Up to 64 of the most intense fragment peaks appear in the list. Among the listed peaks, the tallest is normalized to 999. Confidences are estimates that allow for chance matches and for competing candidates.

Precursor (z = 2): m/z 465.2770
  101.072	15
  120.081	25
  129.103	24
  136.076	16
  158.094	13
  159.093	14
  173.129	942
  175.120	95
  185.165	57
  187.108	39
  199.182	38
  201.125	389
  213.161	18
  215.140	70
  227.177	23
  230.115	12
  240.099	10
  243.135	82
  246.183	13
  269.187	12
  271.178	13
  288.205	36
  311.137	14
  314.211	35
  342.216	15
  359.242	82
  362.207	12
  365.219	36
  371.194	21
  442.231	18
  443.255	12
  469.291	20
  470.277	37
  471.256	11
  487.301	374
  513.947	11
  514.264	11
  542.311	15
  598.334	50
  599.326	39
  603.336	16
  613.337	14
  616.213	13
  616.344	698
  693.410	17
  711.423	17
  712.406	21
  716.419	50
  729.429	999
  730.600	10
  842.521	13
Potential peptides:
  SLLEQALR	99%
Modifications: none
Molecular formula: C40H72N12O13
Theoretical neutral mass: 928.5342 Da
Precursor error: +5.7 ppm
Intensity explained: 90%
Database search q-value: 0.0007
Neutral mass: 928.539 Da
Stretches of unproven order: none
What each peak is:
mz,ion
101.072,Q immonium
158.094,y1-NH3
173.129,a2
175.120,y1
199.182,int LL-CO
201.125,b2
215.140,int LE-CO
227.177,int LL
243.135,int LE
271.178,y2-NH3
288.205,y2
314.211,b3
342.216,y3-NH3
359.242,y3
365.219,y6 2+
371.194,int LEQ
442.231,int LEQA
443.255,b4
469.291,y4-H2O
470.277,y4-NH3
487.301,y4
598.334,y5-H2O
616.344,y5
711.423,y6-H2O
712.406,y6-NH3
729.429,y6
842.521,y7

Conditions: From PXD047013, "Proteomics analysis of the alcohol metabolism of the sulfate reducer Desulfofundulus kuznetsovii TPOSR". Species: Desulfofundulus sp. TPOSR. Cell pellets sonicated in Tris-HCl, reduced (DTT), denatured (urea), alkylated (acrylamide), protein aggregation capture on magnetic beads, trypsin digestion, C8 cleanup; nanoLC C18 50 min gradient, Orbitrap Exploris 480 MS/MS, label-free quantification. Sample conditions: strain: TPOSR (DSM 110707); genome: GCF_011393055.1; material: cells; treatment: methanol (20 mM) as electron donor; time: mid-exponential phase. enzyme=trypsin. How were the spectra acquired? On Orbitrap Exploris 480, using HCD.